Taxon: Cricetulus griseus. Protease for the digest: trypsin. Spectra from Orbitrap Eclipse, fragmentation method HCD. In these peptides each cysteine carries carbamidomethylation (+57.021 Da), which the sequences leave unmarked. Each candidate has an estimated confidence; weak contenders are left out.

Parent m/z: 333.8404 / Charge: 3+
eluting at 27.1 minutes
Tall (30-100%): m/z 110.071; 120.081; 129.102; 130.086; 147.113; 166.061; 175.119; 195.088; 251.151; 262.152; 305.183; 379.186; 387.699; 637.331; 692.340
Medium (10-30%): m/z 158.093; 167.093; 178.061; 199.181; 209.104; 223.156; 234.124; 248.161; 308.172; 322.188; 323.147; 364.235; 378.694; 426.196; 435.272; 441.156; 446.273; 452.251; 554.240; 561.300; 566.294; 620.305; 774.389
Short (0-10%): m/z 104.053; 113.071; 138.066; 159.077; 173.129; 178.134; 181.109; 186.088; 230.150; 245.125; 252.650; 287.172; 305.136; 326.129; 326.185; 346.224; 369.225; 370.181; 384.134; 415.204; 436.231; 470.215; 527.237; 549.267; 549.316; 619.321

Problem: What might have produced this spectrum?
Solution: LGHMDLASR
Estimated probability: 99%

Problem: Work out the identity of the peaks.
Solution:
104.05: imm M
110.07: imm H
158.09: y(1)-17
175.12: y(1)
245.13: y(2)-17
262.15: y(2)
308.17: b(3)
326.13: int(GHM)
384.13: int(HMD)
415.20: y(7)^2
441.16: int(GHMD)
446.27: y(4)
554.24: b(5)
561.30: y(5)
692.34: y(6)
Probably mixed in: LIHANFGTK, 3+, precursor 334.19. Ions: y(1) 147.11, y(2) 248.16, y(3) 305.18, b(3) 364.24, b(4) 435.27, y(4) 452.25, b(5) 549.32, y(5) 566.29, y(6) 637.33, y(7) 774.39